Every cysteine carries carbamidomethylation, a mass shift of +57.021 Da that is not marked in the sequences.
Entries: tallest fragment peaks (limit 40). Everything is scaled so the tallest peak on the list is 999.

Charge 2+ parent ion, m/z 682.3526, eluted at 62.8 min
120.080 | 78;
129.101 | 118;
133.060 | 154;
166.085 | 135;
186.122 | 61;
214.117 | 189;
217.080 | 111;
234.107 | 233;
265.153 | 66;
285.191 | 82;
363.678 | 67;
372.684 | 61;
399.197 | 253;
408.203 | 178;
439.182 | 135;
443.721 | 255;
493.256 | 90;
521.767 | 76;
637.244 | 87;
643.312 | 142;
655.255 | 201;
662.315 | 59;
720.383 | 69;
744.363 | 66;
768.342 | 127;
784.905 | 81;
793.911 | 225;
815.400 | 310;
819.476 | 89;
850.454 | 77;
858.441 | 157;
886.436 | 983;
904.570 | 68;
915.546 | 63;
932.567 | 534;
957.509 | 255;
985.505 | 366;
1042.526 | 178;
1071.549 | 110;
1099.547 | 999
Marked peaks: y1+ +F = 166.09, y2+ +V = 265.15, b7+ = 643.31, b8+ +T = 744.36, b8++ = 372.68, b9+ +A = 815.40, b9++ = 408.20, b10+ +A = 886.44, b10++ = 443.72, b11+ +V = 985.51, b11++ = 493.26, b12+ +G = 1042.53, b12++ = 521.77, b13+ +G = 1099.55, b8-H2O++ = 363.68, b9-H2O++ = 399.20, a10+ = 858.44, a11+ = 957.51, a13+ = 1071.55, GGV internal = 214.12, DT internal = 217.08, imm. F = 120.08
Call: RGTGGVDTAAVGGVF (prob. 0.99)
Mods: none
Molecular formula: C58H94N18O20
Calculated monoisotopic mass: 1362.6892 Da
Share of listed intensity explained: 68%
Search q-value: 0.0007
Organism: Homo sapiens
Observed mass: 1362.691 Da
Peptide ends: one end was not made by the enzyme
Stretches of unproven order: R1-D7

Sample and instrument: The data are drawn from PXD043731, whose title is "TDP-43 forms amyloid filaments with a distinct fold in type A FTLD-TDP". Sample: Homo sapiens. The sample was digested using chymotrypsin. Fragmentation was carried out by HCD, with Orbitrap Eclipse as the instrument.